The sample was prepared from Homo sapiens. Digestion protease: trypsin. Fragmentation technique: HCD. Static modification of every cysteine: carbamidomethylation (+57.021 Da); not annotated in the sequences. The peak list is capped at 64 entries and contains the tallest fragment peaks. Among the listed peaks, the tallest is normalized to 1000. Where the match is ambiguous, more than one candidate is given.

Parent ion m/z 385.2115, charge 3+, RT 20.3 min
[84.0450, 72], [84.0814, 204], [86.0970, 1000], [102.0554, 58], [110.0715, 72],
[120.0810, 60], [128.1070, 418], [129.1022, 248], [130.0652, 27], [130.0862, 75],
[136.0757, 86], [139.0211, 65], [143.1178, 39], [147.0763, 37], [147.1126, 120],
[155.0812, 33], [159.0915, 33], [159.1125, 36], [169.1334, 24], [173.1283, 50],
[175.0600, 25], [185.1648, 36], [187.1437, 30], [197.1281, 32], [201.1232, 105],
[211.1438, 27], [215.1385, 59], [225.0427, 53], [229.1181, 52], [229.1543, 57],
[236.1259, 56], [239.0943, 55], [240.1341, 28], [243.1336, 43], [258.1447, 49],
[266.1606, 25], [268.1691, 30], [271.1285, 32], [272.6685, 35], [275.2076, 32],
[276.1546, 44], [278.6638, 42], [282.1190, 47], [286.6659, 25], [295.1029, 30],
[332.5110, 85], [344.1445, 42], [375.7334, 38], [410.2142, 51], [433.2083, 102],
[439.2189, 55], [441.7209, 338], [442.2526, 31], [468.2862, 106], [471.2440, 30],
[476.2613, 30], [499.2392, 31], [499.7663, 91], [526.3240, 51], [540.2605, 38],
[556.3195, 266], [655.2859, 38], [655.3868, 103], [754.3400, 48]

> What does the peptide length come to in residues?
Residue count: 10.

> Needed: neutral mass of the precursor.
The calculation (m/z − 1.00728) × 3 returns 1152.613 Da.

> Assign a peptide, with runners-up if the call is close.
#1 [Acetyl]-IDDIVSGHKK | very high

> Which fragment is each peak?
y1 (147.1126) | y2 (275.2076) | y5 (556.3195) | y5^2 (278.6638) | y6 (655.3868) | y8^2 (442.2526) | y9^2 (499.7663) | b2 (271.1285) | b4 (499.2392) | y1-H2O (129.1022) | y1-NH3 (130.0862) | y7-H2O^2 (375.7334) | a1 (128.1070) | a2 (243.1336) | a4 (471.2440) | internal DI-CO (201.1232) | internal DI (229.1181) | internal HK (266.1606) | internal SGH (282.1190) | internal DDI (344.1445) | internal SGHK (410.2142) | K-NH3 immonium (84.0814) | L/I immonium (86.0970) | H immonium (110.0715)

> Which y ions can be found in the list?
y1, y2, y5, y6, y8 and y9.

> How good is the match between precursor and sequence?
Referenced to the computed m/z of 385.2119, the error is -1.1 ppm.

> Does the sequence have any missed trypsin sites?
Yes, 1: after K9.

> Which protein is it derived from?
T-complex protein 1 subunit gamma (CCT3, P49368), residues 519 to 528.